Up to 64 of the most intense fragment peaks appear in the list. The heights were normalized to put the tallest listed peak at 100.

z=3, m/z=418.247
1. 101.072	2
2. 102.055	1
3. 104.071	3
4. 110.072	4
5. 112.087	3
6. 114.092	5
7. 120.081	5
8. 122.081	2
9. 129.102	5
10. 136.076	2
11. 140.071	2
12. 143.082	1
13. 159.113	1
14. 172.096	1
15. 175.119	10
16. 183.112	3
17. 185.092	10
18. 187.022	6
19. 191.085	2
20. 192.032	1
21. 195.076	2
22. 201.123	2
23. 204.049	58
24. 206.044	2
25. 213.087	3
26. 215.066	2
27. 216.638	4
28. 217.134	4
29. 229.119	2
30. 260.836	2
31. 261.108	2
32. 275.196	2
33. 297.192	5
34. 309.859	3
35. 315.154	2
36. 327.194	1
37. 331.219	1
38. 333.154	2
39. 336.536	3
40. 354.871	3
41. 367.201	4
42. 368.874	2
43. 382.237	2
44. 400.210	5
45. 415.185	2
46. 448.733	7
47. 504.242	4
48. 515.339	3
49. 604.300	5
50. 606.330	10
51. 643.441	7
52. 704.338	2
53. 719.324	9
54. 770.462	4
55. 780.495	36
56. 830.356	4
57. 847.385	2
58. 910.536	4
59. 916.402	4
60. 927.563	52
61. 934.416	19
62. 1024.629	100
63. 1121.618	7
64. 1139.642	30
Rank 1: IDPFHKAIRR - confident
Mods: none
Monoisotopic mass: 1251.7200 Da
Taxon: Homo sapiens
Identified fragments: 175.119: y1, 331.219: y2, 515.339: y4, 643.441: y5, 780.495: y6, 927.563: y7, 309.859: y7^3, 1024.629: y8, 1139.642: y9, 229.119: b2, 382.237: y6-NH3^2, 910.536: y7-NH3, 1121.618: y9-H2O, 201.123: a2, 185.092: int DP-CO, 213.087: int DP, 110.072: H immonium, 112.087: R-NH3 immonium, 120.081: F immonium

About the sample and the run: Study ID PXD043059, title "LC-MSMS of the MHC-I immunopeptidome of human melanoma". Species sampled: Homo sapiens. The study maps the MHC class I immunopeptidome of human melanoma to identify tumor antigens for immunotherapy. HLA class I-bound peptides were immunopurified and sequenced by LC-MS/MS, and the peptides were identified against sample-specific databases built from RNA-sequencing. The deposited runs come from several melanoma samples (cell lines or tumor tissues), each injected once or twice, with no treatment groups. Sample details: extract: MHC class I immunoprecipitated peptides. Digestion: none; peptides measured without protease treatment. The mass spectrometer used for acquisition was orbitrap.